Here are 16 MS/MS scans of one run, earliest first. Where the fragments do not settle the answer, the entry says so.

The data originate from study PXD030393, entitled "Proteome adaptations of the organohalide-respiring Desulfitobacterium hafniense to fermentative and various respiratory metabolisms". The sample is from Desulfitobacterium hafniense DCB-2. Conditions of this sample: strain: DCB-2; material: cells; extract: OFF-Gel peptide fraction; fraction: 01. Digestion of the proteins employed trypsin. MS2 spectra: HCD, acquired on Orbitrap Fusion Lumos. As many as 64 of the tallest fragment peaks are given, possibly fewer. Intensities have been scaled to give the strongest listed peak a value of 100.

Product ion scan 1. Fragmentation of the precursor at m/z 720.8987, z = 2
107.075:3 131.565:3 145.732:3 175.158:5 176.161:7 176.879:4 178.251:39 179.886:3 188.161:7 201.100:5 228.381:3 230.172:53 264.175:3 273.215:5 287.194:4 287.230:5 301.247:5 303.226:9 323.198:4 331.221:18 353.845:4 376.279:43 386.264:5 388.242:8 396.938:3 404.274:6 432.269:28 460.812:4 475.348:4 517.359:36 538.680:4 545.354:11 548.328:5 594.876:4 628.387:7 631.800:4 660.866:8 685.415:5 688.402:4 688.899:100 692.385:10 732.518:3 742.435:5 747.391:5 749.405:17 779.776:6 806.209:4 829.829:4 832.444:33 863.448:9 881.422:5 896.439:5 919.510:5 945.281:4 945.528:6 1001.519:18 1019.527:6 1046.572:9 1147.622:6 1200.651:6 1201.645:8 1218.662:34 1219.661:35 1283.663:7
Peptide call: [TMT6plex]-TTIM[Oxidation]GGSGDK[TMT6plex]
Match confidence: almost certain
Error: +9.2 ppm
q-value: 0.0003
Source protein: 60 kDa chaperonin (Dhaf_0740, B8FW18)
Peak identities: whole tag at 230.172, a1 at 303.226, b1 at 331.221, y1 at 376.279, a2 at 404.274, b2 at 432.269, a3 at 517.359, b3 at 545.354, y3 at 548.328, b4-CH4SO at 628.387, b5-CH4SO at 685.415, p-CH4SO^2 at 688.899, b4 at 692.385, b6-CH4SO at 742.435, b5 at 749.405, y7-CH4SO at 832.444, y7 at 896.439, y8-CH4SO at 945.528, b9-CH4SO at 1001.519, y9-CH4SO at 1046.572

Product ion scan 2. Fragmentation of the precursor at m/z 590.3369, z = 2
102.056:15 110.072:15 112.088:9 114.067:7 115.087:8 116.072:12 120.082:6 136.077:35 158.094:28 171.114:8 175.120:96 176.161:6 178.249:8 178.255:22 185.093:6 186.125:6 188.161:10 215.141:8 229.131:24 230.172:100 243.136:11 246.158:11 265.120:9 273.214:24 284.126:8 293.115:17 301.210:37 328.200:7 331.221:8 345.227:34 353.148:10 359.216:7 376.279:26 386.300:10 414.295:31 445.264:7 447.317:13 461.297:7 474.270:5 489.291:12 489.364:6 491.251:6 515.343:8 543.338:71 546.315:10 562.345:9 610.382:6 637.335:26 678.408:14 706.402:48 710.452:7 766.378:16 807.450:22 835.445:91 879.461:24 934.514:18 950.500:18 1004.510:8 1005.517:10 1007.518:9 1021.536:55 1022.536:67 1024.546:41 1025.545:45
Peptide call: [TMT6plex]-AIEYEVAR
Match confidence: almost certain
Error: +8.0 ppm
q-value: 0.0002
Source protein: Aspartyl/glutamyl-tRNA(Asn/Gln) amidotransferase subunit B (gatB, B8FXM2)
Peak identities: immonium E at 102.056, immonium R-NH3 at 112.088, immonium Y at 136.077, y1-NH3 at 158.094, int VA at 171.114, y1 at 175.120, int IE-CO at 215.141, y2-NH3 at 229.131, whole tag at 230.172, int IE at 243.136, y2 at 246.158, int EY-CO at 265.120, a1 at 273.214, int EY at 293.115, b1 at 301.210, y3-NH3 at 328.200, y3 at 345.227, a2 at 386.300, b2 at 414.295, y4 at 474.270, a3 at 515.343, b3 at 543.338, y5 at 637.335, a4 at 678.408, b4 at 706.402, y6 at 766.378, a5 at 807.450, b5 at 835.445, y7 at 879.461, b6 at 934.514

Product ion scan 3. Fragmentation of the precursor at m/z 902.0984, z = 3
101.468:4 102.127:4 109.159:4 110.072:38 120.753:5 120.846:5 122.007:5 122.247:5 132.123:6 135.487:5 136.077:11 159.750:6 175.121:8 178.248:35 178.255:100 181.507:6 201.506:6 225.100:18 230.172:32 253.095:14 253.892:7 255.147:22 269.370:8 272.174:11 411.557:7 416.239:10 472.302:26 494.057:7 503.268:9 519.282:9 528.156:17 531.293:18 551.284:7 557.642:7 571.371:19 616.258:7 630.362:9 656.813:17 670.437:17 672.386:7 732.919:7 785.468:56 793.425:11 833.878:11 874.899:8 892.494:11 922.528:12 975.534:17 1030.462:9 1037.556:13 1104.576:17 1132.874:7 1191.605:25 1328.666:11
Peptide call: [TMT6plex]-IEVVDHDC[Carbamidomethyl]DHSEM[Oxidation]VYVGTTPR
Match confidence: almost certain
Error: +9.7 ppm
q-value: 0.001
Source protein: Uncharacterized protein (Dhaf_1524, B8FP51)
Peak identities: immonium H at 110.072, immonium Y at 136.077, y1 at 175.121, whole tag at 230.172, y2-NH3 at 255.147, y2 at 272.174, b2 at 472.302, b7^2 at 519.282, int DHDC[Carbamidomethyl] at 528.156, y5 at 531.293, b3 at 571.371, y6 at 630.362, b9^2 at 656.813, b4 at 670.437, b5 at 785.468, y7 at 793.425, y8 at 892.494, b6 at 922.528, y9-CH4SO at 975.534, b7 at 1037.556, y10-CH4SO at 1104.576, y11-CH4SO at 1191.605, y12-CH4SO at 1328.666

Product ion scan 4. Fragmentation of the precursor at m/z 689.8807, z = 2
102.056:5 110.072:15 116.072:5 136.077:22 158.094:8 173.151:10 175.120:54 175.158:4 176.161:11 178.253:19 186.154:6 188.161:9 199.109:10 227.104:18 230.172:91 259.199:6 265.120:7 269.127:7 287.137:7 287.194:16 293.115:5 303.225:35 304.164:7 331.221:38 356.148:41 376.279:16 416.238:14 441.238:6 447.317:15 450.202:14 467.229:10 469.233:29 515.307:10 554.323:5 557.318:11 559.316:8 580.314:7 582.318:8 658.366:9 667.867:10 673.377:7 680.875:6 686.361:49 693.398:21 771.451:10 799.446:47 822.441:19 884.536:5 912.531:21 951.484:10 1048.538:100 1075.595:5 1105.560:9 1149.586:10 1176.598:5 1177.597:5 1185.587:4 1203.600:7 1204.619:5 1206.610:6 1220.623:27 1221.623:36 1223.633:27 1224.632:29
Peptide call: [TMT6plex]-TPEELIYER
Match confidence: almost certain
Error: +9.1 ppm
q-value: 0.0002
Source protein: D-isomer specific 2-hydroxyacid dehydrogenase NAD-binding (Dhaf_2079, B8FRX8)
Peak identities: immonium E at 102.056, immonium Y at 136.077, y1-NH3 at 158.094, y1 at 175.120, int PE-CO at 199.109, int PE at 227.104, whole tag at 230.172, int YE-CO at 265.120, y2-NH3 at 287.137, int YE at 293.115, a1 at 303.225, y2 at 304.164, b1 at 331.221, int PEE at 356.148, y3-NH3 at 450.202, y3 at 467.229, int PEEL at 469.233, b3 at 557.318, y4 at 580.314, int PEELI at 582.318, a4 at 658.366, p-H2O^2 at 680.875, b4 at 686.361, y5 at 693.398, a5 at 771.451, b5 at 799.446, y6 at 822.441, a6 at 884.536, b6 at 912.531, y7 at 951.484, y8 at 1048.538, b7 at 1075.595

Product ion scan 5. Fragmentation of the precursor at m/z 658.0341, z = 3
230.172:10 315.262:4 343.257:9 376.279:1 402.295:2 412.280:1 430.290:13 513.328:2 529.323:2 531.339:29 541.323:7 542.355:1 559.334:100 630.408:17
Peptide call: [TMT6plex]-ALQQGAPVITDVEM[Oxidation]VR
Match confidence: about even
Peak identities: whole tag at 230.172, b3 at 542.355

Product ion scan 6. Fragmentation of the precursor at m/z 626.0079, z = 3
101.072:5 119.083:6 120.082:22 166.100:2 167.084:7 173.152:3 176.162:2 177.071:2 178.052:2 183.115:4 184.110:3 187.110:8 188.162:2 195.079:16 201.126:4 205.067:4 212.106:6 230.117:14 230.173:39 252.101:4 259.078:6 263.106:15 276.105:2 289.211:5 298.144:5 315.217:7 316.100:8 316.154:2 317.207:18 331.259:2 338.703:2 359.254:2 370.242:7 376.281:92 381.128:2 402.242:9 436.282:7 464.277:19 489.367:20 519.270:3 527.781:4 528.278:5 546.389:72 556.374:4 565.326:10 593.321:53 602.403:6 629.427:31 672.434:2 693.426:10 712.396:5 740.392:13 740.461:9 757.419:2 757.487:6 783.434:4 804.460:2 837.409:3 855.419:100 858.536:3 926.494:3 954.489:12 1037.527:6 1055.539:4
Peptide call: [TMT6plex]-SFEFDVTQM[Oxidation]GLK[TMT6plex]
Match confidence: almost certain
Error: +8.8 ppm
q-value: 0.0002
Source protein: Electron transfer flavoprotein small subunit (Dhaf_2776, B8FX81)
Peak identities: immonium Q at 101.072, immonium F at 120.082, int M[Oxidation]G-CO at 177.071, int VT-H2O at 183.115, int VT at 201.126, int M[Oxidation]G at 205.067, int TQ-H2O at 212.106, int TQ at 230.117, whole tag at 230.173, int FD at 263.106, int QM[Oxidation] at 276.105, a1 at 289.211, int DVT-H2O at 298.144, int DVT at 316.154, b1 at 317.207, y4-NH3^2 at 338.703, y1-NH3 at 359.254, y1 at 376.281, a2 at 436.282, b2 at 464.277, y2 at 489.367, y3 at 546.389, a3 at 565.326, b3 at 593.321, y4-CH4SO at 629.427, y4 at 693.426, a4 at 712.396, b4 at 740.392, y5-CH4SO at 757.487, y5-NH3 at 804.460, b5-H2O at 837.409, b5 at 855.419, y6-CH4SO at 858.536, a6 at 926.494, b6 at 954.489, b7-H2O at 1037.527, b7 at 1055.539

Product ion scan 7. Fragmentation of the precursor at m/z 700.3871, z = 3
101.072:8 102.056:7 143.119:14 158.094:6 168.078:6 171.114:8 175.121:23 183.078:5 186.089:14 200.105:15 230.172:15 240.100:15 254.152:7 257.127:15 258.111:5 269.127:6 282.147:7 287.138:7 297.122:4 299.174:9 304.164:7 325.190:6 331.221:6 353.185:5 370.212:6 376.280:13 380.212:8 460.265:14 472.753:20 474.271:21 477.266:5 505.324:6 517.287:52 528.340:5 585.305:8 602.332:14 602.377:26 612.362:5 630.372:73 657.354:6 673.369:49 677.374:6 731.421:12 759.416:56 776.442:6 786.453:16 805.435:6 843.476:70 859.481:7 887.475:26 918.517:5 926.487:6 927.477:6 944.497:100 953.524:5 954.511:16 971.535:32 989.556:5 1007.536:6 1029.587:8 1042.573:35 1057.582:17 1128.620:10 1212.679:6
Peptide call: [TMT6plex]-TEGIEQGLAQGIAQGIER
Match confidence: almost certain
Error: +8.2 ppm
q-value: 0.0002
Source protein: Transposase (Dhaf_4711, B8FXV5)
Peak identities: immonium Q at 101.072, immonium E at 102.056, int GI-CO at 143.119, y1-NH3 at 158.094, int GI at 171.114, y1 at 175.121, int QG at 186.089, int AQ at 200.105, whole tag at 230.172, int EQ-H2O at 240.100, int AQG at 257.127, int EQ at 258.111, y2-NH3 at 287.138, int QGL at 299.174, y2 at 304.164, b1 at 331.221, int QGLA at 370.212, b2 at 460.265, y4 at 474.271, y9-H2O^2 at 477.266, b3 at 517.287, y5-NH3 at 585.305, y5 at 602.332, a4 at 602.377, b4-H2O at 612.362, b4 at 630.372, y6 at 673.369, a5 at 731.421, b5 at 759.416, y7 at 786.453, y8 at 843.476, a6 at 859.481, b6 at 887.475, b7-H2O at 926.487, b7-NH3 at 927.477, b7 at 944.497, y9-H2O at 953.524, y9-NH3 at 954.511, y9 at 971.535, a8 at 1029.587, y10 at 1042.573, b8 at 1057.582, b9 at 1128.620, y12 at 1212.679

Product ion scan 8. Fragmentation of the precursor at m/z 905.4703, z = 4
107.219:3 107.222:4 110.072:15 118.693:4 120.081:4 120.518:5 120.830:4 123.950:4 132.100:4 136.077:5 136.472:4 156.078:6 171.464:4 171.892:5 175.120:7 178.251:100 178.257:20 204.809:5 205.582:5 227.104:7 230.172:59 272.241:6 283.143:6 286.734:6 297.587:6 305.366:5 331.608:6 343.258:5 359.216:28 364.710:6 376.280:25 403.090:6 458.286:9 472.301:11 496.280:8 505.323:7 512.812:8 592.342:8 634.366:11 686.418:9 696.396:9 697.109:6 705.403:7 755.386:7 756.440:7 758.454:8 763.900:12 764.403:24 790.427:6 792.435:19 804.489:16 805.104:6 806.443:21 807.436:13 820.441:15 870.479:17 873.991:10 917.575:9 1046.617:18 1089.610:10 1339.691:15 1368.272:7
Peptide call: [TMT6plex]-LANYLIEHGNDGIVVC[Carbamidomethyl]GTTGESPTVSAEEK[TMT6plex]
Match confidence: highly likely
Error: +6.4 ppm
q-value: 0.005
Source protein: 4-hydroxy-tetrahydrodipicolinate synthase (dapA, B8FQY8)
Peak identities: immonium H at 110.072, immonium Y at 136.077, whole tag at 230.172, b1 at 343.258, y1 at 376.280, y2 at 505.323, b8^2 at 592.342, y3 at 634.366, y4 at 705.403, b12-NH3^2 at 755.386, b12^2 at 763.900, y5 at 792.435, b5 at 804.489, b13^2 at 820.441, b6 at 917.575, b7 at 1046.617, y8 at 1089.610

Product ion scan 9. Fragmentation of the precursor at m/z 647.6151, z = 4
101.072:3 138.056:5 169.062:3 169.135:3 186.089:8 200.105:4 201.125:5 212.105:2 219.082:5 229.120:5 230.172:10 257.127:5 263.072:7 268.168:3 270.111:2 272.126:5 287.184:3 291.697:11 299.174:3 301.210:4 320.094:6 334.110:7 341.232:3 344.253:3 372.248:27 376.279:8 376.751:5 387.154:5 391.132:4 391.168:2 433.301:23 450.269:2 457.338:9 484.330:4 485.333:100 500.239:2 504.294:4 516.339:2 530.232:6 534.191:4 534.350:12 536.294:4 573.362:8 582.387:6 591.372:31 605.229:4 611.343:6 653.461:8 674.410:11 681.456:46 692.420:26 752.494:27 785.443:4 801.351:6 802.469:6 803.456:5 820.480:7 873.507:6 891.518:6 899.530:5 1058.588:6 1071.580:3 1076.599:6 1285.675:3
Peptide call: [TMT6plex]-AAIPVAM[Oxidation]DGVDLIGQAQTGTGK[TMT6plex]
Match confidence: almost certain
Error: +8.5 ppm
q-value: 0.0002
Source protein: ATP-dependent RNA helicase CshA (Dhaf_3118, B8G080)
Peak identities: immonium Q at 101.072, int GQ at 186.089, int QA at 200.105, int DL-CO at 201.125, int AM[Oxidation] at 219.082, int DL at 229.120, whole tag at 230.172, int GQA at 257.127, int M[Oxidation]D at 263.072, int PVA at 268.168, int DGV at 272.126, y4-H2O^2 at 287.184, int IGQ at 299.174, b1 at 301.210, int M[Oxidation]DG at 320.094, int AM[Oxidation]D at 334.110, a2 at 344.253, b2 at 372.248, y1 at 376.279, int DGVD at 387.154, int AM[Oxidation]DG at 391.132, y2 at 433.301, a3 at 457.338, b3 at 485.333, y3-H2O at 516.339, int PVAM[Oxidation]D at 530.232, y3 at 534.350, y4-H2O at 573.362, b4 at 582.387, y4 at 591.372, a5 at 653.461, y5-H2O at 674.410, b5 at 681.456, y5 at 692.420, b6 at 752.494, y6-H2O at 802.469, y6-NH3 at 803.456, y6 at 820.480, y7-H2O at 873.507, y7 at 891.518, b7 at 899.530, y9-H2O at 1058.588, b9 at 1071.580, y9 at 1076.599, b11 at 1285.675

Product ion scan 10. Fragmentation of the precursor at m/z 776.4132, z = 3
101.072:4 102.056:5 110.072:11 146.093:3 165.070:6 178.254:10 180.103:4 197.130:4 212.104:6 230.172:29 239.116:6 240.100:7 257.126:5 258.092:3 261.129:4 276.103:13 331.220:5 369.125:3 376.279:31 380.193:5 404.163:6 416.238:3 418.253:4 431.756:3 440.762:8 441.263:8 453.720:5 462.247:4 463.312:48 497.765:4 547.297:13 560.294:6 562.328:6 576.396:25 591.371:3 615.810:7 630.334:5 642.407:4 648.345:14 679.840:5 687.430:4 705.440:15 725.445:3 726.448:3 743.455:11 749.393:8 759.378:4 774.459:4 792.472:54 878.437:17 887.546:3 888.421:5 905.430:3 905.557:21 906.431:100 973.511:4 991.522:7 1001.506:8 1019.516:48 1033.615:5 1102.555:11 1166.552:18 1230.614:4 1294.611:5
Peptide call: [TMT6plex]-TSETEELM[Oxidation]QQLSELSK[TMT6plex]
Match confidence: almost certain
Error: +8.5 ppm
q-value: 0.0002
Source protein: Methyl-accepting chemotaxis sensory transducer (Dhaf_4430, B8FVN3)
Peak identities: immonium Q at 101.072, immonium E at 102.056, whole tag at 230.172, int QQ at 257.126, int LM[Oxidation] at 261.129, int M[Oxidation]Q at 276.103, b1 at 331.220, y1 at 376.279, int M[Oxidation]QQ at 404.163, b2 at 418.253, y2 at 463.312, b3 at 547.297, y3 at 576.396, b4-H2O at 630.334, b4 at 648.345, y4-H2O at 687.430, y4 at 705.440, b5-H2O at 759.378, y5-H2O at 774.459, y5 at 792.472, a6 at 878.437, y6-H2O at 887.546, b6-H2O at 888.421, y6 at 905.557, b6 at 906.431, a7 at 991.522, b7-H2O at 1001.506, b7 at 1019.516, y7 at 1033.615, b8-CH4SO at 1102.555, b8 at 1166.552, b9-CH4SO at 1230.614, b9 at 1294.611

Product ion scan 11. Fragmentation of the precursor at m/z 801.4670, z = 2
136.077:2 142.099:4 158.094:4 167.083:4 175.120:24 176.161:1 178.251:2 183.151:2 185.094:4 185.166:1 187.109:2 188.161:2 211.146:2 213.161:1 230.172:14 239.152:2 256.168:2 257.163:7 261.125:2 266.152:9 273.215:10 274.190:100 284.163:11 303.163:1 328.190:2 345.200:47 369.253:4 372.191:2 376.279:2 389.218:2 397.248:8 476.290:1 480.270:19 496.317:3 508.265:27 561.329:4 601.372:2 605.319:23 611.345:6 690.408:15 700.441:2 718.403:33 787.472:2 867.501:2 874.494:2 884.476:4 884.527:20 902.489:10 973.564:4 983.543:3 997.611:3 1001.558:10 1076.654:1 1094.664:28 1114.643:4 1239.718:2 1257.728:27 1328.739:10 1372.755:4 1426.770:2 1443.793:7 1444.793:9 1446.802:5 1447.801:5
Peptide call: [TMT6plex]-DYPIPSVIVDVR
Match confidence: almost certain
Error: +10.4 ppm
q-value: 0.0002
Source protein: CheC, inhibitor of MCP methylation / FliN fusion protein (Dhaf_4142, B8FTQ8)
Peak identities: immonium Y at 136.077, y1-NH3 at 158.094, int PS-H2O at 167.083, y1 at 175.120, int PI-CO at 183.151, int PS at 185.094, int VI-CO at 185.166, int SV at 187.109, int PI at 211.146, int VI at 213.161, whole tag at 230.172, y2-NH3 at 257.163, int YP at 261.125, int PSV-H2O at 266.152, y2 at 274.190, int PSV at 284.163, int IVD at 328.190, b1 at 345.200, y3-NH3 at 372.191, y3 at 389.218, int IPSV at 397.248, a2 at 480.270, int PSVIV at 496.317, b2 at 508.265, y5 at 601.372, b3 at 605.319, int PSVIVD at 611.345, a4 at 690.408, y6 at 700.441, b4 at 718.403, y7 at 787.472, y8-NH3 at 867.501, a6 at 874.494, b6-H2O at 884.476, y8 at 884.527, b6 at 902.489, a7 at 973.564, b7-H2O at 983.543, y9 at 997.611, b7 at 1001.558, y10-H2O at 1076.654, y10 at 1094.664, b8 at 1114.643, y11-H2O at 1239.718, y11 at 1257.728, b10 at 1328.739

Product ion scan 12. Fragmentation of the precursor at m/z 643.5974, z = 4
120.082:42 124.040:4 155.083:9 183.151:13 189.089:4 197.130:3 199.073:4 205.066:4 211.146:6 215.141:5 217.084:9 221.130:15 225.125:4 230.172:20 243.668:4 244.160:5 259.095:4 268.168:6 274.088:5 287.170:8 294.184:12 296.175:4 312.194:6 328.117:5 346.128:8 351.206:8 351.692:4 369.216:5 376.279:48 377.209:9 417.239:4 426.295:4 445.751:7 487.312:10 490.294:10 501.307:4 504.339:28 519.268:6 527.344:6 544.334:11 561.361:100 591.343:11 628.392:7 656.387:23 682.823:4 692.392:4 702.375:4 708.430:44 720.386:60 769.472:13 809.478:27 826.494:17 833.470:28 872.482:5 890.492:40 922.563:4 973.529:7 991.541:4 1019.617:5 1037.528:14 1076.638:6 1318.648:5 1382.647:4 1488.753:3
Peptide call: [TMT6plex]-M[Oxidation]ITELGM[Oxidation]SEELGPLTFGQK[TMT6plex]
Match confidence: almost certain
Error: +8.8 ppm
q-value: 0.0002
Source protein: ATP-dependent zinc metalloprotease FtsH (ftsH, B8FZD0)
Peak identities: immonium F at 120.082, int GP at 155.083, int PL-CO at 183.151, int SE-CO at 189.089, int IT-H2O at 197.130, int SE-H2O at 199.073, int GM[Oxidation] at 205.066, int PL at 211.146, int IT at 215.141, int SE at 217.084, whole tag at 230.172, y2-NH3^2 at 244.160, int EE at 259.095, int LGP at 268.168, int PLT-H2O at 294.184, int PLT at 312.194, int SEE-H2O at 328.117, int SEE at 346.128, int GPLT at 369.216, y1 at 376.279, b1 at 377.209, b2-CH4SO at 426.295, y2-NH3 at 487.312, b2 at 490.294, y7-H2O^2 at 501.307, y2 at 504.339, b3-CH4SO at 527.344, y3-NH3 at 544.334, y3 at 561.361, b3 at 591.343, b4-CH4SO at 656.387, a4 at 692.392, b4-H2O at 702.375, y4 at 708.430, b4 at 720.386, b5-CH4SO at 769.472, y5 at 809.478, b6-CH4SO at 826.494, b5 at 833.470, b6-H2O at 872.482, b6 at 890.492, y6 at 922.563, b7-CH4SO at 973.529, y7 at 1019.617, b7 at 1037.528, y8 at 1076.638, b10-CH4SO at 1318.648, b10 at 1382.647, b12-CH4SO at 1488.753

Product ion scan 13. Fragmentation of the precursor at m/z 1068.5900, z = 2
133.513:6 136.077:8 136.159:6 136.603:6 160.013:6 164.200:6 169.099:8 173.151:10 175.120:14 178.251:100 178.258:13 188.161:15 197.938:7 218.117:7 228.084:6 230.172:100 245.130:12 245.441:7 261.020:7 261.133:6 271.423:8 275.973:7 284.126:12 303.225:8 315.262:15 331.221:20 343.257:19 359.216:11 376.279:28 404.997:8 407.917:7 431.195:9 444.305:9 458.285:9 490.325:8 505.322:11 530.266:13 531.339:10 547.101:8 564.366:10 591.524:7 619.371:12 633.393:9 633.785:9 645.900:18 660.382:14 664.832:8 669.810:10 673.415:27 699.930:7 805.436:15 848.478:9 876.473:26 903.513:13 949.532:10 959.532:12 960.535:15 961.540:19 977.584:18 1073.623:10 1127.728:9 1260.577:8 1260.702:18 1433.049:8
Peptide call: [TMT6plex]-LFEEGAPADFVLIGATTR
Match confidence: highly likely
Error: +8.8 ppm
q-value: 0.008
Source protein: endopeptidase La (Dhaf_4930, B8G0I8)
Peak identities: y1 at 175.120, whole tag at 230.172, a1 at 315.262, b1 at 343.257, b2 at 490.325, b3 at 619.371, b5 at 805.436, a6 at 848.478, b6 at 876.473, y9 at 977.584, y12 at 1260.702

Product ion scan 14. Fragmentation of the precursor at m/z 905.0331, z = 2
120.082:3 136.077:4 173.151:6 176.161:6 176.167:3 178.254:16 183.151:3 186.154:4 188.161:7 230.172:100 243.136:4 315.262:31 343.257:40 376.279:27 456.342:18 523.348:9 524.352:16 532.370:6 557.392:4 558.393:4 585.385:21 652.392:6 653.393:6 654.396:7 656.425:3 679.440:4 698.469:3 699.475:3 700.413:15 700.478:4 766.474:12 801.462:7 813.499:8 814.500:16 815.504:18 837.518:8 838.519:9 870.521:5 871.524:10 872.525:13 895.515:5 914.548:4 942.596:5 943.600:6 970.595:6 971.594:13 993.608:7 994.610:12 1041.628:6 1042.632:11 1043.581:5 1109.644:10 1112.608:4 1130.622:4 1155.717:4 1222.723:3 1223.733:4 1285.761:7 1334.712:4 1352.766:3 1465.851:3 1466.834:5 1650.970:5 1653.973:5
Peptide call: [TMT6plex]-ILEDTLESFGVK[TMT6plex]
Match confidence: almost certain
Error: +9.9 ppm
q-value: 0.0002
Source protein: Cell divisionFtsK/SpoIIIE (Dhaf_3131, B8G093)
Peak identities: immonium F at 120.082, whole tag at 230.172, a1 at 315.262, b1 at 343.257, y1 at 376.279, b2 at 456.342, y3 at 532.370, a3 at 557.392, b3 at 585.385, y4 at 679.440, b4 at 700.413, y5 at 766.474, b5 at 801.462, y6 at 895.515, b6 at 914.548, b7 at 1043.581, y8 at 1109.644, b8-H2O at 1112.608, b8 at 1130.622, b10 at 1334.712

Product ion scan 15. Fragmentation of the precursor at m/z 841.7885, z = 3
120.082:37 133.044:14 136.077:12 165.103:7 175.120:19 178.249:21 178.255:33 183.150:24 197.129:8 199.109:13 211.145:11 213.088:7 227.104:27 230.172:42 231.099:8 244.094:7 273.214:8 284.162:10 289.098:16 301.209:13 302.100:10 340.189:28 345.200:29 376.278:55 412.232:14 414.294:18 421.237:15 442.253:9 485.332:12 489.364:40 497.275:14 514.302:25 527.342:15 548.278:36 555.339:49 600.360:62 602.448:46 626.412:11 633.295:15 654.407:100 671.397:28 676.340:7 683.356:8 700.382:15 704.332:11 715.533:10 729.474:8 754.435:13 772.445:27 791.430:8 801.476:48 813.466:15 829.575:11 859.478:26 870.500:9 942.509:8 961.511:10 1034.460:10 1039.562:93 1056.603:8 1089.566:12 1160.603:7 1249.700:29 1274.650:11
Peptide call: [TMT6plex]-DPIVFC[Carbamidomethyl]QANPIPEIWPIER
Match confidence: almost certain
Error: +9.6 ppm
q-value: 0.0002
Source protein: Malate dehydrogenase (Oxaloacetate-decarboxylating) (NADP(+)) (Dhaf_3085, B8G047)
Peak identities: immonium F at 120.082, immonium C(cam) at 133.044, y1 at 175.120, int PI-CO at 183.150, int PE-CO at 199.109, int PI at 211.145, int PE at 227.104, whole tag at 230.172, int C[Carbamidomethyl]Q at 289.098, int IPE at 340.189, b1 at 345.200, b2 at 442.253, y4-NH3 at 497.275, y4 at 514.302, a3 at 527.342, b3 at 555.339, a4 at 626.412, b4 at 654.407, y5-NH3 at 683.356, y5 at 700.382, b5 at 801.476, y6 at 813.466, y7 at 942.509, b6 at 961.511, y8 at 1039.562, b7 at 1089.566, b8 at 1160.603, y10 at 1249.700, b9 at 1274.650

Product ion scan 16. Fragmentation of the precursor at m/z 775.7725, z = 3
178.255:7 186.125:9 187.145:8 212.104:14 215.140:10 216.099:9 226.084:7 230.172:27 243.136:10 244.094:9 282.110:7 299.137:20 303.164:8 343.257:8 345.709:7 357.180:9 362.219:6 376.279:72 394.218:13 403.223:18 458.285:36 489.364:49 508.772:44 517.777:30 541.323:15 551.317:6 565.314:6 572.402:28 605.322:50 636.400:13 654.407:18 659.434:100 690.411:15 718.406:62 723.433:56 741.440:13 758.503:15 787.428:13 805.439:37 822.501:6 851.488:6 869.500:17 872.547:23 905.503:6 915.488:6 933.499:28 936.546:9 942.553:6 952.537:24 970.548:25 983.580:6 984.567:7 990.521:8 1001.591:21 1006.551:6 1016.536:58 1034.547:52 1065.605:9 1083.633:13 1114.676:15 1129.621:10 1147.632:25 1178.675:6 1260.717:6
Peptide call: [TMT6plex]-LDM[Oxidation]ISQTIIENVSM[Oxidation]LK[TMT6plex]
Match confidence: almost certain
Error: +9.4 ppm
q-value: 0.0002
Source protein: Methyl-accepting chemotaxis sensory transducer (Dhaf_2177, B8FSK0)
Peak identities: int TI-CO at 187.145, int TI at 215.140, int SQ at 216.099, int EN-H2O at 226.084, whole tag at 230.172, int IE at 243.136, int EN at 244.094, b1 at 343.257, int IEN at 357.180, y4^2 at 362.219, y1 at 376.279, b2 at 458.285, y2 at 489.364, b3-CH4SO at 541.323, y3-CH4SO at 572.402, b3 at 605.322, y3 at 636.400, b4-CH4SO at 654.407, y4-CH4SO at 659.434, a4 at 690.411, b4 at 718.406, y4 at 723.433, b5-CH4SO at 741.440, y5-CH4SO at 758.503, b5-H2O at 787.428, b5 at 805.439, y5 at 822.501, b6-CH4SO at 869.500, y6-CH4SO at 872.547, a6 at 905.503, b6-H2O at 915.488, b6 at 933.499, y6 at 936.546, b7-CH4SO at 970.548, y7-CH4SO at 1001.591, a7 at 1006.551, b7-H2O at 1016.536, b7 at 1034.547, b8-CH4SO at 1083.633, y8-CH4SO at 1114.676, b8-H2O at 1129.621, b8 at 1147.632, y8 at 1178.675, b9 at 1260.717